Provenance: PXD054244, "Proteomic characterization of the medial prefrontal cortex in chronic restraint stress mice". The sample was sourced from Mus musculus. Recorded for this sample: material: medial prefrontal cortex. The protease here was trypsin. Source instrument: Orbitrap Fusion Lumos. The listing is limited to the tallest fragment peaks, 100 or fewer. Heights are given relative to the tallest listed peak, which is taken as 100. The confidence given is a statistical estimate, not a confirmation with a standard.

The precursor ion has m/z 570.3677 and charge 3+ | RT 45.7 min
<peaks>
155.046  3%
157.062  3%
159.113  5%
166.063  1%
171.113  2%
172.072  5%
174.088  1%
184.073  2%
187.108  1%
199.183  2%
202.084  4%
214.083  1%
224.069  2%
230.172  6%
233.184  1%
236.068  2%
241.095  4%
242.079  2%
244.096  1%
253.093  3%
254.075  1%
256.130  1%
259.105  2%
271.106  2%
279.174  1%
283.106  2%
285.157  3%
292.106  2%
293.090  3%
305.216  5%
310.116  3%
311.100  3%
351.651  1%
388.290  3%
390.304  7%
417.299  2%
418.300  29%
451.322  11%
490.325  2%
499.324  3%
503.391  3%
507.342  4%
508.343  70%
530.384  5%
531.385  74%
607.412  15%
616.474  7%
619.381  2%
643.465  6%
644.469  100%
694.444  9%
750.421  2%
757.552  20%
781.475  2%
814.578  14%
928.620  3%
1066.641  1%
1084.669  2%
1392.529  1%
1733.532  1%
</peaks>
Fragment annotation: 159.113 is SV-CO internal; 171.113 is IG internal; 172.072 is GN internal; 174.088 is NS-CO internal; 184.073 is NS-H2O internal; 187.108 is SV internal; 202.084 is NS internal; 241.095 is GNS-H2O internal; 259.105 is GNS internal; 285.157 is IGN internal; 305.216 is cleaved tag; 390.304 is a1+; 418.300 is b1+; 451.322 is y1+; 503.391 is a2+; 508.343 is y2+; 531.385 is b2+; 607.412 is y3+; 616.474 is a3+; 644.469 is b3+; 694.444 is y4+; 757.552 is b4+; 781.475 is y5+; 814.578 is b5+; 928.620 is b6+; 1084.669 is b8-H2O+
Candidates, best first: {"(tmtpro)-LLIIGNSSVGK(tmtpro)": "uncertain, 40%", "(tmtpro)-ILIIGNSSVGK(tmtpro)": "uncertain, 40%", "(tmtpro)-LLLIGNSSVGK(tmtpro)": "outside chance, 20%"}
I/L variants: identical fragment masses.